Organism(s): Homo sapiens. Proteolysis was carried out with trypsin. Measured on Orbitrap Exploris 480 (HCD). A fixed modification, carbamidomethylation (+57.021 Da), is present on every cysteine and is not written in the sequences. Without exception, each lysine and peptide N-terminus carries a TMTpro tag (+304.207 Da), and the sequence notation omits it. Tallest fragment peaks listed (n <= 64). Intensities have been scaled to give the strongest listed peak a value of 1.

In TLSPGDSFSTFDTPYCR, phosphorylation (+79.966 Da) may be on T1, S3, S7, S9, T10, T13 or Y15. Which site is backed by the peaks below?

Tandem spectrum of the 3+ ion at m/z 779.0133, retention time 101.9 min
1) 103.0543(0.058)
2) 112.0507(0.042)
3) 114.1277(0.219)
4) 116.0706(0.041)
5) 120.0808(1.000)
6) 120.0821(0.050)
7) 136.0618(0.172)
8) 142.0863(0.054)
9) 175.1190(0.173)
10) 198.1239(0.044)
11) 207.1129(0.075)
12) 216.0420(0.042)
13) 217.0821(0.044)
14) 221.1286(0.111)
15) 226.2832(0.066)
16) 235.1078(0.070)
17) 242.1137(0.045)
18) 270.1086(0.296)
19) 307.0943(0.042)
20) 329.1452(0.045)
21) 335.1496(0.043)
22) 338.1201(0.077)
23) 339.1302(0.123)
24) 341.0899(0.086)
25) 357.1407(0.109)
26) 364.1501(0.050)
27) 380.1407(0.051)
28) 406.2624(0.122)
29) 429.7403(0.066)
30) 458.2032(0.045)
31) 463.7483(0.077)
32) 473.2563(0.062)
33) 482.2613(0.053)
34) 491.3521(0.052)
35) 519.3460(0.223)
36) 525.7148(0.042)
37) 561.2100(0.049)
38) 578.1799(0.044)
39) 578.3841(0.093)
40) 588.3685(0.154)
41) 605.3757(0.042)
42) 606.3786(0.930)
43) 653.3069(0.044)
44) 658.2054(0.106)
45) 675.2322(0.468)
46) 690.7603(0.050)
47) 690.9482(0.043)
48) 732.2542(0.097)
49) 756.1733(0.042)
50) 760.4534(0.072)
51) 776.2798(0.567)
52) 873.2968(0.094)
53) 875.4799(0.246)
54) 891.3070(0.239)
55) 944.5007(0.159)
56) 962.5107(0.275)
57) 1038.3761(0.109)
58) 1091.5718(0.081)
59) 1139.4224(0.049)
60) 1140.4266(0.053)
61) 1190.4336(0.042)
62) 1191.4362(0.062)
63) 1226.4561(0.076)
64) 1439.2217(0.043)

y4^2+ at 338.1201, y3 at 578.1799 and y4 at 675.2322 can be explained by Y15 but not by T13. y4 at 675.2322, y5 at 776.2798 and y6 at 891.3070: consistent with Y15, not with T10. The assignment to Y15 agrees with y4 at 675.2322, y5 at 776.2798 and y6 at 891.3070, while the assignment to S9 does not. Site assignment: Y15 (TLSPGDSFSTFDTPY[Phospho]CR).

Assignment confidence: 99%
Assigned peaks: 175.1190: y1 | 335.1496: y2 | 578.1799: y3 | 675.2322: y4 | 338.1201: y4^2+ | 776.2798: y5 | 891.3070: y6 | 1038.3761: y7 | 1139.4224: y8 | 1226.4561: y9 | 406.2624: b1 | 519.3460: b2 | 606.3786: b3 | 760.4534: b5 | 875.4799: b6 | 962.5107: b7 | 658.2054: y4-NH3 | 873.2968: y6-H2O | 561.2100: y8-H2O^2+ | 588.3685: b3-H2O | 944.5007: b7-H2O | 1091.5718: b8-H2O | 491.3521: a2 | 578.3841: a3 | 207.1129: internal-SF-CO | 217.0821: internal-DT | 235.1078: internal-SF | 242.1137: internal-SPG | 270.1086: internal-PGD | 341.0899: internal-PY[Phospho] | 357.1407: internal-SPGD | 364.1501: internal-TFD | 120.0808: immonium F | 216.0420: immonium Y(ph) | 1140.4266: y8 iso1